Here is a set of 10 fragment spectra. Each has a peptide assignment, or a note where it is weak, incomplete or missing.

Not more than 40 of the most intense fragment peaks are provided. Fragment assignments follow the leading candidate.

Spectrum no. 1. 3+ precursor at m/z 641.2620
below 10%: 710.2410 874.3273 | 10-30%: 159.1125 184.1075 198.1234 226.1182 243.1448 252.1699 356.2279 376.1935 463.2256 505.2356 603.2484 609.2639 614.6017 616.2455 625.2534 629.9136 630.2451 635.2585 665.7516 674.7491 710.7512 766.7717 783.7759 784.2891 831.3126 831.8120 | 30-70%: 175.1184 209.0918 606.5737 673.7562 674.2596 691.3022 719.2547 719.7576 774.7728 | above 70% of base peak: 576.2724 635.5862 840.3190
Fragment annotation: 175.1184 is y1, 376.1935 is y3, 505.2356 is y4, 576.2724 is y5, 691.3022 is y6, 783.7759 is y13++, 840.3190 is y14++, 243.1448 is b2, 356.2279 is b3, 616.2455 is b10++, 673.7562 is b11++, 874.3273 is b15++, 774.7728 is y13-H2O++, 831.3126 is y14-H2O++, 831.8120 is y14-NH3++, 226.1182 is b2-NH3, 603.2484 is b5-NH3, 635.2585 is p-H2O+++, 635.5862 is p-NH3+++, 674.2596 is b11++ isotope
Proposed sequence: NKIEPLGYC[Methylthio]EDAESNR with a calcium ion in place of two protons (+37.947 Da) (unlocalised)
Probability: 40%

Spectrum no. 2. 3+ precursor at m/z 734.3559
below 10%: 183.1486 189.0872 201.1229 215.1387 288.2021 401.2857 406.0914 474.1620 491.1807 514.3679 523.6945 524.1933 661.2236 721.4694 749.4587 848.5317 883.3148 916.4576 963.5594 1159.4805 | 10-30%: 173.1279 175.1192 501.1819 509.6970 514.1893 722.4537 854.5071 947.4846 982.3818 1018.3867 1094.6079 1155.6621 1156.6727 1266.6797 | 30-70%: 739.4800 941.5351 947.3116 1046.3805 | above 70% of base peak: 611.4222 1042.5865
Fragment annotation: 175.1192 is y1, 288.2021 is y2, 401.2857 is y3, 514.3679 is y4, 611.4222 is y5, 739.4800 is y6, 854.5071 is y7, 941.5351 is y8, 1042.5865 is y9, 1155.6621 is y10, 514.1893 is b4, 661.2236 is b5, 947.3116 is b8, 474.1620 is b8++, 1046.3805 is b9, 523.6945 is b9++, 722.4537 is y6-NH3, 883.3148 is b8-CH4SO, 982.3818 is b9-CH4SO, 1018.3867 is a9, 189.0872 is internal TS, 215.1387 is internal IT, 524.1933 is b9++ isotope, 1156.6727 is y10 isotope
Proposed sequence: C[Methylthio]NLHM[Oxidation]N[Deamidated]GNVITSDQPILLR
Probability: 75%
Close rivals: C[Methylthio]NLHM[Oxidation]NGN[Deamidated]VITSDQPILLR, probability 20%

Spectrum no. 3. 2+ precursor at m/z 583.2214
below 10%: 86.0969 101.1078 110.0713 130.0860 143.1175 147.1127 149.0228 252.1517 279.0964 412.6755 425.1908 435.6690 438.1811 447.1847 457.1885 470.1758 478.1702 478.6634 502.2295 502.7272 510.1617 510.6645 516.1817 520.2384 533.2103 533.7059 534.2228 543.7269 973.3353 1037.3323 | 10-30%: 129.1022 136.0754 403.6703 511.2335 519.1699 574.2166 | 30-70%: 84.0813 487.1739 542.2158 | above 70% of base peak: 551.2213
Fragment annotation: no assignments
Proposed sequence: no peptide assigned

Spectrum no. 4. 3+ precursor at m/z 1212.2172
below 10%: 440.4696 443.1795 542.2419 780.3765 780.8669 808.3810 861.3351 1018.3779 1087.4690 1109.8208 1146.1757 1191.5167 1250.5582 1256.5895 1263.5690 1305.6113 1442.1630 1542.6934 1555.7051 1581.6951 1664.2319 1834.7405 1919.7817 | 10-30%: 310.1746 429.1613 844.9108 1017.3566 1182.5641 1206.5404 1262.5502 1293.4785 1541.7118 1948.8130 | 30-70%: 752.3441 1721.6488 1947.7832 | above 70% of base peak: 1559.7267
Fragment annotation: 310.1746 is y2, 752.3441 is y6, 1191.5167 is y10, 1262.5502 is y11, 1559.7267 is y14, 780.3765 is y14++, 1293.4785 is b11, 1721.6488 is b15, 1834.7405 is b16, 1947.7832 is b17, 1442.1630 is b26++, 1541.7118 is y14-H2O, 1542.6934 is y14-NH3, 1206.5404 is p-NH3+++, 429.1613 is internal PESD, 542.2419 is internal PESDI
Proposed sequence: SIDDTSNFDEFPESDILKPTVATSNHPETDYK and a sodium ion in place of a proton (+21.982 Da), position not fixed by the fragments
Probability: 40%

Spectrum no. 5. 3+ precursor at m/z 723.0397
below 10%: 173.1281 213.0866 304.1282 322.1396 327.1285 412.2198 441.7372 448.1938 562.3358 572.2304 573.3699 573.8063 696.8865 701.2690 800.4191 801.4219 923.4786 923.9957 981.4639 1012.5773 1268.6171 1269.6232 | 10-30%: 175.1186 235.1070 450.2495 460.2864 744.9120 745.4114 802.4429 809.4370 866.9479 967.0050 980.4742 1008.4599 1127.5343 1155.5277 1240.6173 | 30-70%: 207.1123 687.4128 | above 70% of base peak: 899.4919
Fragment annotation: 175.1186 is y1, 460.2864 is y4, 573.3699 is y5, 687.4128 is y6, 802.4429 is y7, 899.4919 is y8, 450.2495 is y8++, 1012.5773 is y9, 809.4370 is y14++, 866.9479 is y15++, 923.4786 is y16++, 967.0050 is y17++, 235.1070 is b2, 322.1396 is b3, 701.2690 is b6, 1008.4599 is b9, 1155.5277 is b10, 1268.6171 is b11, 441.7372 is y8-NH3++, 800.4191 is y14-H2O++, 304.1282 is b3-H2O, 207.1123 is a2, 1127.5343 is a10, 1240.6173 is a11, 213.0866 is internal PD, 327.1285 is internal PDN, 1269.6232 is b11 isotope
Proposed sequence: SFSLDEPPLFIPDNIATIR with a sodium ion in place of a proton (+21.982 Da) (unlocalised)
Probability: 90%

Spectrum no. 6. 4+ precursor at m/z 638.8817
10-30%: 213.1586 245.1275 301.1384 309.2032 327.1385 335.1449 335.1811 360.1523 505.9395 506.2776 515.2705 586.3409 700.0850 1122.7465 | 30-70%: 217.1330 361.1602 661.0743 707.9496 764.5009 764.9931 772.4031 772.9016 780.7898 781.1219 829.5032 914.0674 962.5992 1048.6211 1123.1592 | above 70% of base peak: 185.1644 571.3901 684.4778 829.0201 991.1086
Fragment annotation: 571.3901 is y5, 684.4778 is y6, 707.9496 is y12++, 764.5009 is y13++, 829.0201 is y14++, 914.0674 is y16++, 962.5992 is y17++, 991.1086 is y18++, 661.0743 is y18+++, 1048.6211 is y19++, 780.7898 is y21+++, 213.1586 is b2, 185.1644 is a2, 217.1330 is internal PF-CO, 245.1275 is internal PF, 781.1219 is y21+++ isotope
Proposed sequence: LVPFDGPGLELHRPNLLLGLIIR
Probability: 90%

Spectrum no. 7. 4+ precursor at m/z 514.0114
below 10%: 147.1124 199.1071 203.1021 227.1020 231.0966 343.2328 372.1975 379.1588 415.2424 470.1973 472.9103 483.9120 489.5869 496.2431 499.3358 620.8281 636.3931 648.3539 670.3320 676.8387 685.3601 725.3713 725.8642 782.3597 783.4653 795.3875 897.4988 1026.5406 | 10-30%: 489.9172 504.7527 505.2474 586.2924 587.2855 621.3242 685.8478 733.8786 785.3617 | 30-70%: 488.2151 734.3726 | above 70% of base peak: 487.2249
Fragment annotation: 147.1124 is y1, 343.2328 is y3, 499.3358 is y4, 636.3931 is y5, 783.4653 is y6, 897.4988 is y7, 1026.5406 is y8, 621.3242 is y10++, 685.8478 is y11++, 734.3726 is y12++, 489.9172 is y12+++, 372.1975 is b3, 487.2249 is b4, 586.2924 is b5, 676.8387 is y11-H2O++, 725.3713 is y12-H2O++, 725.8642 is y12-NH3++, 470.1973 is b4-NH3, 505.2474 is b9-H2O++, 199.1071 is internal PE-CO, 227.1020 is internal PE
Proposed sequence: RNTDVPESQQ[Deamidated]NFHRPVK
Probability: 55%
Close rivals: RNTDVPESQQN[Deamidated]FHRPVK, probability 30%; RNTDVPESQ[Deamidated]QNFHRPVK, probability 10%

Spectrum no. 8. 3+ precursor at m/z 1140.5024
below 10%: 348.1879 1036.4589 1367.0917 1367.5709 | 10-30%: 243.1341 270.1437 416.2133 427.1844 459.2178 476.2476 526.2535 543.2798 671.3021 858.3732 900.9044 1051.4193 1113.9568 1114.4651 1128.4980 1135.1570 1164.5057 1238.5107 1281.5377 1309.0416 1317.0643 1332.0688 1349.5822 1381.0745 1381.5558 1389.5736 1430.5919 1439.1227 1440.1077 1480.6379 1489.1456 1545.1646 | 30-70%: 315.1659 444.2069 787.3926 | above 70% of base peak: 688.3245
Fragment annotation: 348.1879 is y3, 476.2476 is y4, 688.3245 is y6, 787.3926 is y7, 1051.4193 is y9, 1164.5057 is y10, 1349.5822 is y12, 1113.9568 is y20++, 1281.5377 is y23++, 1332.0688 is y24++, 1389.5736 is y25++, 1439.1227 is y26++, 315.1659 is b3, 444.2069 is b4, 543.2798 is b5, 459.2178 is y4-NH3, 671.3021 is y6-NH3, 900.9044 is y16-H2O++, 1381.0745 is y25-NH3++, 1430.5919 is y26-NH3++, 427.1844 is b4-NH3, 526.2535 is b5-NH3, 416.2133 is a4, 243.1341 is internal LE, 1114.4651 is y20++ isotope
Proposed sequence: SNLEVVDTSTFGPESNILENAIC[Methylthio]DVPDQNSK with a calcium ion in place of two protons (+37.947 Da); the site is not settled
Probability: 40%

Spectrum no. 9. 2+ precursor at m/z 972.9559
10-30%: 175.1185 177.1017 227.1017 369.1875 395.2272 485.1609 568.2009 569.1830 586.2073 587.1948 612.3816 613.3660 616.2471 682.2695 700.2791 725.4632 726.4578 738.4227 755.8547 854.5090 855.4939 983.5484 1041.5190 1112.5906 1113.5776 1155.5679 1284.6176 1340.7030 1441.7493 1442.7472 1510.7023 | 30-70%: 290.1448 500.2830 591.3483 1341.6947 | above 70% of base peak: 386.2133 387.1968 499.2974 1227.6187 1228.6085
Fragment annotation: 175.1185 is y1, 386.2133 is y3, 499.2974 is y4, 612.3816 is y5, 725.4632 is y6, 854.5090 is y7, 983.5484 is y8, 1112.5906 is y9, 1227.6187 is y10, 1340.7030 is y11, 1441.7493 is y12, 369.1875 is y3-NH3, 587.1948 is b6-H2O, 700.2791 is b7-H2O, 1341.6947 is y11 isotope, 1442.7472 is y12 isotope
Proposed sequence: ESGN[Deamidated]DTIDEEELILPNR
Probability: 50%

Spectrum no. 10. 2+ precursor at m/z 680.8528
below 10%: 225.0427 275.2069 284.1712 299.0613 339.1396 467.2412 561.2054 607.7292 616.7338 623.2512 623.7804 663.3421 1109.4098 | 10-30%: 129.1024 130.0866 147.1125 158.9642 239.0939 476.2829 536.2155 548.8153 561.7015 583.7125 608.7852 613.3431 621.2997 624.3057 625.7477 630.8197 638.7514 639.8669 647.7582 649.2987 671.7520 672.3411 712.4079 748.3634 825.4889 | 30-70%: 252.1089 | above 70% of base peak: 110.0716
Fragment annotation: 147.1125 is y1, 275.2069 is y2, 476.2829 is y4, 613.3431 is y5, 712.4079 is y6, 825.4889 is y7, 548.8153 is y9++, 624.3057 is y10++, 536.2155 is b4, 649.2987 is b5, 748.3634 is b6, 129.1024 is y1-H2O, 130.0866 is y1-NH3, 621.2997 is a5, 672.3411 is p-NH3++, 339.1396 is internal HSN, 110.0716 is imm. H
Proposed sequence: LC[Trioxidation]RDLVHSNKK
Probability: 90%

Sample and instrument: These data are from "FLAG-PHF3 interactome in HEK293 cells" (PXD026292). Source species: Homo sapiens. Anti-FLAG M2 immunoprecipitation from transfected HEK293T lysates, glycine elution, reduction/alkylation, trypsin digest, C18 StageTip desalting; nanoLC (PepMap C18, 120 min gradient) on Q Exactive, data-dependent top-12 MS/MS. Experimental condition: strain: HEK293T; material: cells (anti-FLAG immunoprecipitate); time: 48 h after transfection; extract: glycine eluate, trypsin digest. Digest: trypsin. The measurements used Q Exactive as the mass spectrometer and HCD for fragmentation.